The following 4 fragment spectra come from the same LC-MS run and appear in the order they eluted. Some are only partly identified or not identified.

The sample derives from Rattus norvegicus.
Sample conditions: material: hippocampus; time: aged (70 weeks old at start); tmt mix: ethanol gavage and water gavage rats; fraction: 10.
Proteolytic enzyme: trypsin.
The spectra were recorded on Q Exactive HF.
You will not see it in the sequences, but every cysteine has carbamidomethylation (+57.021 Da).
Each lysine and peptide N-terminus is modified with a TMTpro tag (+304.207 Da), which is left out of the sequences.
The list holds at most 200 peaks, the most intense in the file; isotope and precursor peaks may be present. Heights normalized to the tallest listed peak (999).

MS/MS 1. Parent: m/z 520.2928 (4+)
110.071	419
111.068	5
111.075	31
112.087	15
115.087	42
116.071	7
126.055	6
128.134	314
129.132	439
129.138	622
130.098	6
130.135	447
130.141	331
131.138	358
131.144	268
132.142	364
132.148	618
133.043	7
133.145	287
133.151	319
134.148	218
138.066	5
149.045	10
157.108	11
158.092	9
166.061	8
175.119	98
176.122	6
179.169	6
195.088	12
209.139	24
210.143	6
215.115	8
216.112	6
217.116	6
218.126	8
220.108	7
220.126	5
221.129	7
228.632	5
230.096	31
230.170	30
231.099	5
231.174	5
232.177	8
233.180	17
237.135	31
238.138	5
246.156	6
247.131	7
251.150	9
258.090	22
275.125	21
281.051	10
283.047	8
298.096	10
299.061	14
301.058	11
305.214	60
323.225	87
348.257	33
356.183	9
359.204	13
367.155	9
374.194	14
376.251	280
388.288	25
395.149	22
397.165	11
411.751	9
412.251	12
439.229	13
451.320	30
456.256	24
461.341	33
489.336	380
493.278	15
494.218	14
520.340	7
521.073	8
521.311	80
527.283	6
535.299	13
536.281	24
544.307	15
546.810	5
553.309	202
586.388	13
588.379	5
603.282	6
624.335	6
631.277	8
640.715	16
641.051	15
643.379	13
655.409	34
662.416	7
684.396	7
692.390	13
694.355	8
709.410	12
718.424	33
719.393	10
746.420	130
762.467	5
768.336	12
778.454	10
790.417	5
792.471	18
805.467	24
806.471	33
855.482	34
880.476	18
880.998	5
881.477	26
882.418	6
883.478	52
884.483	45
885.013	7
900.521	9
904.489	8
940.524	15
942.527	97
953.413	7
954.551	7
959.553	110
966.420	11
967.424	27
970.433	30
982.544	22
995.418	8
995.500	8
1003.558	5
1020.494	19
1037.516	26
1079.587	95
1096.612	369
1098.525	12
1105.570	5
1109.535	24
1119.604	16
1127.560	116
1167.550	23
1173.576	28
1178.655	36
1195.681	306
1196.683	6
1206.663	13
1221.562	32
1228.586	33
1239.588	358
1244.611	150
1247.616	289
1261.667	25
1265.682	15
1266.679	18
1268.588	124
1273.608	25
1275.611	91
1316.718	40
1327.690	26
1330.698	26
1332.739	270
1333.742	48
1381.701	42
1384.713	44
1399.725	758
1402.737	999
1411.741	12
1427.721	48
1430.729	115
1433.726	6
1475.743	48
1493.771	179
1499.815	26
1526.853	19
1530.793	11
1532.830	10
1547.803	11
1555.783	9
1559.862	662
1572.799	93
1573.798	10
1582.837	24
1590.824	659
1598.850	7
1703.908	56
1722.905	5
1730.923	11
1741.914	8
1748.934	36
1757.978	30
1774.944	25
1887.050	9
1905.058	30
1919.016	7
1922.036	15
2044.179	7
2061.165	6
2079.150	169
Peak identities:
* 110.071 = immonium H
* 111.075 = immonium H isotope
* 112.087 = immonium R-NH3
* 128.134 = reporter ion
* 129.132 = reporter ion
* 129.138 = reporter ion
* 130.135 = reporter ion
* 130.141 = reporter ion
* 131.138 = reporter ion
* 131.144 = reporter ion
* 132.142 = reporter ion
* 132.148 = reporter ion
* 133.043 = immonium C(cam)
* 133.145 = reporter ion
* 133.151 = reporter ion
* 134.148 = reporter ion
* 157.108 = y1-H2O
* 158.092 = y1-NH3
* 175.119 = y1
* 176.122 = y1 isotope
* 228.632 = y4^2
* 305.214 = tag ion
* 348.257 = a1
* 359.204 = y3
* 374.194 = internal HVH
* 376.251 = b1
* 395.149 = internal PCH
* 397.165 = internal CHV
* 411.751 = y7^2
* 439.229 = y4-NH3
* 456.256 = y4
* 461.341 = a2
* 489.336 = b2
* 494.218 = internal PCHV
* 535.299 = y5-H2O
* 536.281 = y5-NH3
* 544.307 = internal HHLR
* 553.309 = y5
* 586.388 = b3
* 631.277 = internal PCHVH
* 692.390 = y6-NH3
* 709.410 = y6
* 718.424 = a4
* 746.420 = b4
* 768.336 = internal PCHVHH
* 805.467 = y7-NH3
* 855.482 = a5
* 883.478 = b5
* 884.483 = b5 isotope
* 942.527 = y8-NH3
* 954.551 = a6
* 959.553 = y8
* 982.544 = b6
* 1079.587 = y9-NH3
* 1096.612 = y9
* 1119.604 = b7
* 1178.655 = y10-NH3
* 1195.681 = y10
* 1196.683 = y10 isotope
* 1332.739 = y11
* 1333.742 = y11 isotope
* 1475.743 = y12-NH3
* 1572.799 = y13-NH3
* 1573.798 = y13-NH3 isotope
Plausible peptides:
- AIPCHVHHLRPPPSR, probability 0.99
Elemental formula: C86[13C]7H149N29[15N]2O21S | Calculated mass: 2077.1441 Da | Matched intensity: 55% | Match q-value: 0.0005 | From protein: Brevican core protein (Bcan, P55068) | Position in protein: 53-67 | Measured neutral mass: 2077.142 Da

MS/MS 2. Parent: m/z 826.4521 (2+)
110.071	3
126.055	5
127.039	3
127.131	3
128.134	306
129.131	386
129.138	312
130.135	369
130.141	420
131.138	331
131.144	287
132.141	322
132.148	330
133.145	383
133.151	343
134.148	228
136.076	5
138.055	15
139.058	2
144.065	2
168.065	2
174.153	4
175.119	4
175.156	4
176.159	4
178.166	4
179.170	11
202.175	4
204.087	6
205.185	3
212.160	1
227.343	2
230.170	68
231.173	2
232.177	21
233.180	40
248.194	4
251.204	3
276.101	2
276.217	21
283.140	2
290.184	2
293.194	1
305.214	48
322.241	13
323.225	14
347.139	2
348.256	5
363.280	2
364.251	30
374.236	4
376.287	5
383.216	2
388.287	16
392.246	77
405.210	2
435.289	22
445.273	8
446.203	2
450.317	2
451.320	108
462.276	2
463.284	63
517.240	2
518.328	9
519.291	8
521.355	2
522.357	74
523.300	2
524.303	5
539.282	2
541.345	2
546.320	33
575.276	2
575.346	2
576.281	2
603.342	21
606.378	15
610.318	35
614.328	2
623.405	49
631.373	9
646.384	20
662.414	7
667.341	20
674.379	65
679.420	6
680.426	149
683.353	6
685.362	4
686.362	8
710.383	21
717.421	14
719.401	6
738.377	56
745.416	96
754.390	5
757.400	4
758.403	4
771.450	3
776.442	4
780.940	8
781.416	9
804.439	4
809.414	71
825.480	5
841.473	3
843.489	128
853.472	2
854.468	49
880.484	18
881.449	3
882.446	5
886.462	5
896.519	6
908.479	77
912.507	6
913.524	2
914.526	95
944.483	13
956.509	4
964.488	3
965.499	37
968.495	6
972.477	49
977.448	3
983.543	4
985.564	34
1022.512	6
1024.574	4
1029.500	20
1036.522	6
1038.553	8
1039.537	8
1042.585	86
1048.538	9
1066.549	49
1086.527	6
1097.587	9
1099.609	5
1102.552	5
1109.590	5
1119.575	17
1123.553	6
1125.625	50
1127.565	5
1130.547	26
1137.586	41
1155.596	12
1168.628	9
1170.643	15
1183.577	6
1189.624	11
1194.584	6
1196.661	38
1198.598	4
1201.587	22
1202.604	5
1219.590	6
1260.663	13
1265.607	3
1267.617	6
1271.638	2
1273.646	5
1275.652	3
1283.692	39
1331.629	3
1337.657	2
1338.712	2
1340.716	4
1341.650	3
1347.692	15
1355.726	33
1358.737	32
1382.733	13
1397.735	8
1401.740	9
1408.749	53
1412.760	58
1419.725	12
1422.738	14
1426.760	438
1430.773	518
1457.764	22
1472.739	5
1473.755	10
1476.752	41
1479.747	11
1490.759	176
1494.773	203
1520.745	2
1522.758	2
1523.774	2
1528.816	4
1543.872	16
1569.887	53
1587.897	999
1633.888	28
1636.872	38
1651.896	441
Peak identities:
* 127.131 = reporter ion
* 128.134 = reporter ion
* 129.131 = reporter ion
* 129.138 = reporter ion
* 130.135 = reporter ion
* 130.141 = reporter ion
* 131.138 = reporter ion
* 131.144 = reporter ion
* 132.141 = reporter ion
* 132.148 = reporter ion
* 133.145 = reporter ion
* 133.151 = reporter ion
* 134.148 = reporter ion
* 136.076 = immonium Y
* 276.101 = internal AM(+15.99)G
* 305.214 = tag ion
* 347.139 = internal AM(+15.99)GA
* 364.251 = a1
* 392.246 = b1
* 435.289 = a2
* 445.273 = b2-H2O
* 451.320 = y1
* 463.284 = b2
* 522.357 = y2
* 546.320 = b3-CH4SO
* 603.342 = b4-CH4SO
* 606.378 = y3-NH3
* 610.318 = b3
* 623.405 = y3
* 662.414 = y4-H2O
* 667.341 = b4
* 674.379 = b5-CH4SO
* 680.426 = y4
* 710.383 = a5
* 738.377 = b5
* 745.416 = b6-CH4SO
* 781.416 = a6
* 809.414 = b6
* 843.489 = y5
* 896.519 = y6-H2O
* 908.479 = b7-CH4SO
* 914.526 = y6
* 944.483 = a7
* 965.499 = b8-CH4SO
* 972.477 = b7
* 985.564 = y7
* 1024.574 = y8-H2O
* 1029.500 = b8
* 1042.585 = y8
* 1066.549 = b9-CH4SO
* 1102.552 = a9
* 1125.625 = y9-CH4SO
* 1130.547 = b9
* 1137.586 = b10-CH4SO
* 1183.577 = b10-H2O
* 1189.624 = y9
* 1196.661 = y10-CH4SO
* 1201.587 = b10
* 1260.663 = y10
* 1651.896 = prec
Plausible peptides:
- SAM(+15.99)GAAYGTAK, probability 0.99
Elemental formula: C59[13C]14H120N14[15N]4O22S | Calculated mass: 1650.8896 Da | Matched intensity: 64% | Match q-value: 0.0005 | From protein: V-type proton ATPase 16 kDa proteolipid subunit c (Atp6v0c, P63081) | Position in protein: 26-36 | Measured neutral mass: 1650.890 Da

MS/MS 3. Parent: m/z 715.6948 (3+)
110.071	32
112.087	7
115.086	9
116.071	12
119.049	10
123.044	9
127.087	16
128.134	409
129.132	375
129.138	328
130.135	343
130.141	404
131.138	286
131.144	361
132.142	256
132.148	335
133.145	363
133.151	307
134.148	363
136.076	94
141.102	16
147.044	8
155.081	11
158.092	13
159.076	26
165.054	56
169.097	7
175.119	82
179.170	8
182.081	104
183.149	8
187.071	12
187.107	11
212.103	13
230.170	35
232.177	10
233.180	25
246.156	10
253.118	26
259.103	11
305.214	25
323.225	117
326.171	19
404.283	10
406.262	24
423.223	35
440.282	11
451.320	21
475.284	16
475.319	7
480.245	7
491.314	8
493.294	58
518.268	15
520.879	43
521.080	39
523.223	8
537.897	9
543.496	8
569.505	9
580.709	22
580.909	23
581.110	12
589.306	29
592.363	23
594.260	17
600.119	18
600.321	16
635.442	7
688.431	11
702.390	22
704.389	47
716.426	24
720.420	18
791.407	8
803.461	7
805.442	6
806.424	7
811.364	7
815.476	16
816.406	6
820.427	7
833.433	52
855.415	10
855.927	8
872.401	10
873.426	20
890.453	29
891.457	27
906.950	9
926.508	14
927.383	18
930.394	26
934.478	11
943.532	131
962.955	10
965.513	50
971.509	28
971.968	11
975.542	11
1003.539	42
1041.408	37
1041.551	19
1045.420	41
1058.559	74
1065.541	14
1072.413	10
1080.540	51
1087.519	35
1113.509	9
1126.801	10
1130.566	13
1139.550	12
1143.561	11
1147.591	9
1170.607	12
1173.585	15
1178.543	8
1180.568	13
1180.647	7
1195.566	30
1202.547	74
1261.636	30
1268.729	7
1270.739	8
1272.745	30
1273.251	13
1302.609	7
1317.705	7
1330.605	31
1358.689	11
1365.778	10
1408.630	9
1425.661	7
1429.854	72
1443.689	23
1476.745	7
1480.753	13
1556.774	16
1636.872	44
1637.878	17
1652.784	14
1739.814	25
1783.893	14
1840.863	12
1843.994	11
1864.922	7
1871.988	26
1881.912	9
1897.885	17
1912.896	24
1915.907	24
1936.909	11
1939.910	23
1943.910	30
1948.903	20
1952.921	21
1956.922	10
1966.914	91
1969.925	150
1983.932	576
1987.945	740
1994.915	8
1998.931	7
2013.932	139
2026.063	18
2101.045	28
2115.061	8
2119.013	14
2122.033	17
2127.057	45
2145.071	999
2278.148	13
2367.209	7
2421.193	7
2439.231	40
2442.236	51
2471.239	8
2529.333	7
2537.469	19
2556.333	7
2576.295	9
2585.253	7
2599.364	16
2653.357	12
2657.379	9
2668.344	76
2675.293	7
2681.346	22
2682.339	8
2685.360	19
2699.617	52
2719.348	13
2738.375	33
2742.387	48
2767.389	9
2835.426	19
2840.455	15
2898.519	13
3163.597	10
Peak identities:
* 112.087 = immonium R-NH3
* 128.134 = reporter ion
* 129.132 = reporter ion
* 129.138 = reporter ion
* 130.135 = reporter ion
* 130.141 = reporter ion
* 131.138 = reporter ion
* 131.144 = reporter ion
* 132.142 = reporter ion
* 132.148 = reporter ion
* 133.145 = reporter ion
* 133.151 = reporter ion
* 134.148 = reporter ion
* 158.092 = y1-NH3
* 175.119 = y1
* 246.156 = y2
* 305.214 = tag ion
* 406.262 = b1
* 475.284 = b2-H2O
* 493.294 = b2
* 518.268 = y5
* 589.306 = y6
* 592.363 = b3
* 702.390 = y7
* 720.420 = b4
* 803.461 = b5-H2O
* 815.476 = y8
* 926.508 = y9-NH3
* 943.532 = y9
* 1058.559 = y10
* 1087.519 = b7
* 1178.543 = y11-NH3
* 1195.566 = y11
* 1202.547 = b8
* 1302.609 = a9
* 1330.605 = b9
* 1408.630 = y13-NH3
* 1425.661 = y13
* 1443.689 = b10
* 1556.774 = b11
* 1652.784 = y15
* 1739.814 = y16
* 1881.912 = b15-H2O
* 2145.071 = prec
Plausible peptides:
- TSVQTEDDQLIAGQSAR plus a sodium ion in place of a proton (+21.982 Da), site not determined, probability 0.40
Measured neutral mass: 2144.063 Da

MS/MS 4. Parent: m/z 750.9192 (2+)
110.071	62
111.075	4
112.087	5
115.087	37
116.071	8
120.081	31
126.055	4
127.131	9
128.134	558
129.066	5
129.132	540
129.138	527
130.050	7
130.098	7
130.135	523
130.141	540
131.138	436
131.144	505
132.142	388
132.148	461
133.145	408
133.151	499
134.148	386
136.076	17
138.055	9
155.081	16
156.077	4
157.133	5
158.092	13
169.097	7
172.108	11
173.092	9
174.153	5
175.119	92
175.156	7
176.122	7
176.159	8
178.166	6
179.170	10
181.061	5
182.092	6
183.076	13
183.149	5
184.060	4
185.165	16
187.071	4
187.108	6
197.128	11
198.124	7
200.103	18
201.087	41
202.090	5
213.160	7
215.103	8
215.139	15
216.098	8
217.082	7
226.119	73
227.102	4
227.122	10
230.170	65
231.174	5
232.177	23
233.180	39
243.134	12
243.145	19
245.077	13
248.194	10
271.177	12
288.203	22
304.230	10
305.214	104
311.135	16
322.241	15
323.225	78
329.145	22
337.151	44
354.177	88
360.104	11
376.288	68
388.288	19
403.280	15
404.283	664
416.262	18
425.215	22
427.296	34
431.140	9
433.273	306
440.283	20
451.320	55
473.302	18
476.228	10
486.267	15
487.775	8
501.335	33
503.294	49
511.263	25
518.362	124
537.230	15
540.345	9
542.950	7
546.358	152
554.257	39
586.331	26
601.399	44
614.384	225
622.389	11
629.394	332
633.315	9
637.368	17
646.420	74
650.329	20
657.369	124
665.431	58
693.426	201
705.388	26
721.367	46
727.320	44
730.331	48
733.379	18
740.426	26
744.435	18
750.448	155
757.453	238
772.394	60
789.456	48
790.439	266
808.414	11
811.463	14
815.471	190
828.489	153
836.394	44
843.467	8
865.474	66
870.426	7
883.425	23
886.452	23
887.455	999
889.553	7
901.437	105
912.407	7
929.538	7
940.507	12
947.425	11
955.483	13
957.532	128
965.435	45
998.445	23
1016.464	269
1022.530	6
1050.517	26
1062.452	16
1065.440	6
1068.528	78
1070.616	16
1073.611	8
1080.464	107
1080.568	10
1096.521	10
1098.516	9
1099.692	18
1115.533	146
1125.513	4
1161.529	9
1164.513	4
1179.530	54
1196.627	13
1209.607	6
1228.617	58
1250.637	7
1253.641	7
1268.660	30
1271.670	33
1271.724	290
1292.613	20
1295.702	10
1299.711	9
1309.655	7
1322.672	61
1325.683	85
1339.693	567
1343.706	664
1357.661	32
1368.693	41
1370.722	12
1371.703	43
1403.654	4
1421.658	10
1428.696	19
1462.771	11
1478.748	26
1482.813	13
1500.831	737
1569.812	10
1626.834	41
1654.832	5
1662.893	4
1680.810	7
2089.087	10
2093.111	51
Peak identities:
* 120.081 = immonium F
* 127.131 = reporter ion
* 128.134 = reporter ion
* 129.132 = reporter ion
* 129.138 = reporter ion
* 130.135 = reporter ion
* 130.141 = reporter ion
* 131.138 = reporter ion
* 131.144 = reporter ion
* 132.142 = reporter ion
* 132.148 = reporter ion
* 133.145 = reporter ion
* 133.151 = reporter ion
* 134.148 = reporter ion
* 136.076 = immonium Y
* 305.214 = tag ion
* 433.273 = b1
* 451.320 = y1
* 518.362 = a2
* 546.358 = b2
* 614.384 = y2
* 665.431 = a3
* 693.426 = b3
* 733.379 = y3-H2O
* 808.414 = y4
* 870.426 = b5-NH3
* 887.455 = b5
* 955.483 = y5
* 1022.530 = a6
* 1050.517 = b6
* 1500.831 = prec
Plausible peptides:
- QIFGDYK + a sodium ion in place of a proton (+21.982 Da) (site open), probability 0.90
Measured neutral mass: 1499.824 Da